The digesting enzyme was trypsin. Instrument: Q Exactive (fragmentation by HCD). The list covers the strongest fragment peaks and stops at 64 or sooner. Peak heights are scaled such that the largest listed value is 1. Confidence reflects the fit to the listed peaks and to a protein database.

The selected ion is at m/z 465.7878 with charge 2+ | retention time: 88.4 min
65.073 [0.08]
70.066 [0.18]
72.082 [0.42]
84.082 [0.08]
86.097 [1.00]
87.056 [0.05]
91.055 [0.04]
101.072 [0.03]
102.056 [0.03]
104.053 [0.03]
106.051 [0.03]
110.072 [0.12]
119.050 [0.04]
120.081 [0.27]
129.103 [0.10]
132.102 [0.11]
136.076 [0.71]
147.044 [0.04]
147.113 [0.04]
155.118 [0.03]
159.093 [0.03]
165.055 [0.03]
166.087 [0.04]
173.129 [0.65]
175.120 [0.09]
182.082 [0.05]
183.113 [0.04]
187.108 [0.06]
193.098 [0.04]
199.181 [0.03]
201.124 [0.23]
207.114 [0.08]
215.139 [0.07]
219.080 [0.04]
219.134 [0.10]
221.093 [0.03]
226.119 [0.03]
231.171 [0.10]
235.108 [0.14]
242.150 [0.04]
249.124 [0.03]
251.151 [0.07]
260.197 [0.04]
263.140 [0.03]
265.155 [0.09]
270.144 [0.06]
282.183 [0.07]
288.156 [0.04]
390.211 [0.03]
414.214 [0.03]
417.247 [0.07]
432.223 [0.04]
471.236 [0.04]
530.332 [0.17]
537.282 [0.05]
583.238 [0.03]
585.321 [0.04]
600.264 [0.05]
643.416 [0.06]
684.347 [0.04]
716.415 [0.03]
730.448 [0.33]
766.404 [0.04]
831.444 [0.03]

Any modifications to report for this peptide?
Nope.

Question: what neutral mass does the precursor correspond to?
Evaluating 2 × (m/z − 1.00728) gives 929.561 Da.

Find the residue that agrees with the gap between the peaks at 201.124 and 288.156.
The residue mass of serine (S) is 87.032, which matches the gap of 87.032.

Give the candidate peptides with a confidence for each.
SLSILLER
Assignment confidence: 98%

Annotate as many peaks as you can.
86.10 immonium L/I, 102.06 immonium E, 173.13 a2, 175.12 y1, 183.11 b2-18, 201.12 b2, 270.14 b3-18, 288.16 b3, 417.25 y3, 530.33 y4, 643.42 y5, 730.45 y6

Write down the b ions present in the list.
b2 and b3.